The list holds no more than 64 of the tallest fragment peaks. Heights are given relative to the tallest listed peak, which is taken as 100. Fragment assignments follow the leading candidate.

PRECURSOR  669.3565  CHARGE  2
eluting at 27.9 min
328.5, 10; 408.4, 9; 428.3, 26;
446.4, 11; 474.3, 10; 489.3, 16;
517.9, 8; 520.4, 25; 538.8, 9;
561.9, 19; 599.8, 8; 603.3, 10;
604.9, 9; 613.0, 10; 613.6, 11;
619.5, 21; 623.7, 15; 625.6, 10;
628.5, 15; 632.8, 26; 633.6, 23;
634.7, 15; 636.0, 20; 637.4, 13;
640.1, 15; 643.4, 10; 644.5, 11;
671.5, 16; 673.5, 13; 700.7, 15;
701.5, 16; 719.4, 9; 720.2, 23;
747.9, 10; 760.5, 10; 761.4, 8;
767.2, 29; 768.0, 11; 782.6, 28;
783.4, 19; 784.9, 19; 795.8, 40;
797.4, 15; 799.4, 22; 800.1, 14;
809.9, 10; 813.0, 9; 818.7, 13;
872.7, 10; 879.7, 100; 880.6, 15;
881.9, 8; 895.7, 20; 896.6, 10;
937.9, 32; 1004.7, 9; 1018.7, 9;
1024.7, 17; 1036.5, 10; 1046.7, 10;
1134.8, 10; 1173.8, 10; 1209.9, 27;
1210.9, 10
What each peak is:
520.4	y6
619.5	y7
701.5	b6-18
782.6	y8
818.7	b7
895.7	y9
896.6	y9+i
1024.7	y10
1046.7	b10-17
1134.8	b11
1173.8	b12-18
1209.9	y12
1210.9	y12+i
Sequence: KGQELYVSGTAGK
Posterior probability: 0.99
Modified residues: none
Formula: C58H96N16O20
Monoisotopic mass: 1336.6987 Da
Mass error: -0.2 ppm
Intensity explained: 21%
Cleavages seen: 7 of 12
Residues the ladder does not order: G2-Q3, S8-A11, G12-K13

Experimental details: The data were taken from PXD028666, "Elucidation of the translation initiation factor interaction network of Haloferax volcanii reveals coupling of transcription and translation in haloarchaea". The sample was obtained from Haloferax volcanii. Sample details: material: cytoplasmic extract, nickel affinity eluate; extract: His6-tag co-affinity isolation, tryptic digest. enzyme=trypsin. These are CID spectra acquired on LTQ Orbitrap Velos. Fragments were measured at unit resolution, so match them within 0.5 m/z.